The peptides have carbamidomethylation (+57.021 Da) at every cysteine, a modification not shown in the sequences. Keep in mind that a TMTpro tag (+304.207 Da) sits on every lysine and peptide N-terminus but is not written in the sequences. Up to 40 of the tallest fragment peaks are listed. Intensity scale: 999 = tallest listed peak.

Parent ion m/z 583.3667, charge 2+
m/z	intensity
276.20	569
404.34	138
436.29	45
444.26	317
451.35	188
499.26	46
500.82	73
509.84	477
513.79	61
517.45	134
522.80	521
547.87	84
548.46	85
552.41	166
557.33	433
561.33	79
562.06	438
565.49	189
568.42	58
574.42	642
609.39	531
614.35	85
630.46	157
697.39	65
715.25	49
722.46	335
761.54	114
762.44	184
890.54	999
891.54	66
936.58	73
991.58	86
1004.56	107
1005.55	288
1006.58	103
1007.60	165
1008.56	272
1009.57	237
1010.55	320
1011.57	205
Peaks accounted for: 276.20 y2 +TR; 552.41 y4 +YL; 762.44 y6 +LP; 404.34 b1 +V; 517.45 b2 +L; 614.35 b3 +P; 890.54 b5 +YL; 991.58 b6 +T; 499.26 b2-H2O; 574.42 prec-H2O^2; 891.54 b5 iso1
Interpretation: VLPYLTR (98%)
Modifications: only the fixed ones
Molecular formula: C49[13C]7H93N11[15N]2O13
Precursor error: -0.2 ppm
Matched intensity: 34%
Bond coverage: 5 of 6
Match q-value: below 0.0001
Precursor neutral mass: 1164.719 Da

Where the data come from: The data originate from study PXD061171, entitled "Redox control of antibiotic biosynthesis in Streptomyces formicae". The sample comes from Streptomyces formicae. The sample: material: whole-cell biomass; medium: SFM agar; time: 5 days growth. Digestion of the proteins employed trypsin. The mass spectrometer used was Orbitrap Eclipse, with CID as the fragmentation method. MS2 resolution: low (0.5 m/z tolerance).